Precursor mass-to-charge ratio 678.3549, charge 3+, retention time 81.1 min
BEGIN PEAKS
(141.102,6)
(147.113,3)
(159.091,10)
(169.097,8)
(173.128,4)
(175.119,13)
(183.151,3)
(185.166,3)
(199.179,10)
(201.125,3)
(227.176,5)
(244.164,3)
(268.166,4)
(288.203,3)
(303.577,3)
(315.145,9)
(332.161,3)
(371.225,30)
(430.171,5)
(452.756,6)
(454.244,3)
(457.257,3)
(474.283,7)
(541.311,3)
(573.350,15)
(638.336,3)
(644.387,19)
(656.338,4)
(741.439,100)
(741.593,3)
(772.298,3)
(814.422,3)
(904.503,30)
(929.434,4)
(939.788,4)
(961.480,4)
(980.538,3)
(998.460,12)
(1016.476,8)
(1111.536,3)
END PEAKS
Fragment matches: 175.12 [y1], 288.20 [y2], 474.28 [y3], 573.35 [y4], 644.39 [y5], 741.44 [y6], 371.23 [y6(2+)], 904.50 [y7], 452.76 [y7(2+)], 227.18 [b2], 541.31 [b4], 656.34 [b5], 929.43 [b8], 1016.48 [b9], 457.26 [y3-NH3], 638.34 [b5-H2O], 998.46 [b9-H2O], 1111.54 [b10-H2O], 199.18 [a2], 141.10 [internal-PA-CO], 169.10 [internal-PA], 173.13 [internal-SI-CO], 201.13 [internal-SI], 268.17 [internal-PAV], 315.15 [internal-WQ], 332.16 [internal-YPA], 430.17 [internal-WQD], 454.24 [internal-PAVW], 159.09 [W immonium]
Best candidate: IIWQDGTDSIYPAVWLR, 0.99
Elemental formula: C96H141N23O26; Monoisotopic mass: 2032.0418 Da; Mass error: +0.5 ppm; Matched intensity: 91%; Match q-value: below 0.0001; Taxon: Bos taurus; Measured neutral mass: 2032.043 Da

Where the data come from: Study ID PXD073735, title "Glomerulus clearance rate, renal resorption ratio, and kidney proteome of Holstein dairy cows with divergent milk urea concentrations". Source species: Bos taurus. Sample details: strain: German Holstein; material: kidney cortex and medulla; medium: total mixed ration, 15% crude protein. The digesting enzyme was trypsin. The measurements were made on Q Exactive HF.